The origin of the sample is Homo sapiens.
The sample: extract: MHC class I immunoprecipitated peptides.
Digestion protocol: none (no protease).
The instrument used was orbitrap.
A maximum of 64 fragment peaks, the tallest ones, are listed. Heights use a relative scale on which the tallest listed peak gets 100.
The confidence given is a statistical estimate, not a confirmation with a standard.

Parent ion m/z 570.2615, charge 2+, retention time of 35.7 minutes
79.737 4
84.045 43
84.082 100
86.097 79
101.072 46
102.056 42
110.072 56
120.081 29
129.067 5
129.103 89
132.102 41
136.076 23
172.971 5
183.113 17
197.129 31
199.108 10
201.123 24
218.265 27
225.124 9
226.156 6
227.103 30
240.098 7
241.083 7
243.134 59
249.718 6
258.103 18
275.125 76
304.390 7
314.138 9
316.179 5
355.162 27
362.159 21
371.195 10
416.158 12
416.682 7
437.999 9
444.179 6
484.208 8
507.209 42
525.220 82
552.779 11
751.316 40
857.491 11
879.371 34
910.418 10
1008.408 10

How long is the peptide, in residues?
It contains 9 residues.

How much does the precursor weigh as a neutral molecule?
It comes to 1138.508 Da, via (m/z − 1.00728) × 2.

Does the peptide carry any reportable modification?
No, none.

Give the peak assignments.
132.102,y1 +I
275.125,b2 +HH
362.159,b3 +S
525.220,b4 +Y
751.316,b6 +PE
879.371,b7 +Q
1008.408,b8 +E
243.134,y2-H2O
371.195,y3-H2O
507.209,b4-H2O
199.108,PE-CO internal
227.103,PE internal
355.162,PEQ internal
84.045,immonium E-H2O
86.097,immonium L/I
101.072,immonium Q
102.056,immonium E
110.072,immonium H
136.076,immonium Y

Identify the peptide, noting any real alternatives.
* HHSYPEQEI (99%)

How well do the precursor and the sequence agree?
That is an error of +3.6 ppm, since the calculated m/z is 570.2594.